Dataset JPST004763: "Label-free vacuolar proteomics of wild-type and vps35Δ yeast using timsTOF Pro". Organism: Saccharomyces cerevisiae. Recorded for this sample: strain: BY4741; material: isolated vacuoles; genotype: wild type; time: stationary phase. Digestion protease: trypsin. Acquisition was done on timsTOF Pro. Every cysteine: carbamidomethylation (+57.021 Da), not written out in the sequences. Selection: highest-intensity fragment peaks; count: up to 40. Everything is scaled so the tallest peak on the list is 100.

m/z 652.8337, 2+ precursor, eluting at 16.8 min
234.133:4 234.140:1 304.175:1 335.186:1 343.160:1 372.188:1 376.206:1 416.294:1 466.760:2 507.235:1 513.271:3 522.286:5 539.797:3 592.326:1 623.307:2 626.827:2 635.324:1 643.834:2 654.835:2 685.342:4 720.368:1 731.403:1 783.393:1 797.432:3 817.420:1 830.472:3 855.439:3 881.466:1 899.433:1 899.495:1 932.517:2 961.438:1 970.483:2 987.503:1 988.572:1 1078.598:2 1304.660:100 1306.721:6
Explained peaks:
ion	m/z
precursor	1304.660
b4	522.286
b5	685.342
b7	855.439
b8	970.483
precursor-H2O^2+	643.834
y3	335.186
b2	304.175
y5	507.235
y2	234.140
y7	783.393
Call: RFAFYLGDTSK
Certainty: probable
Other contenders: -
Chemical formula: C61H89N15O17 | Calculated monoisotopic mass: 1303.6561 Da | Cleavages seen: 7 of 10 | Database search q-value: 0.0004 | Source protein: Saccharopepsin (PEP4, P07267) | Protein positions: 227-237 | Protein's organism: Saccharomyces cerevisiae | Precursor neutral mass: 1303.653 Da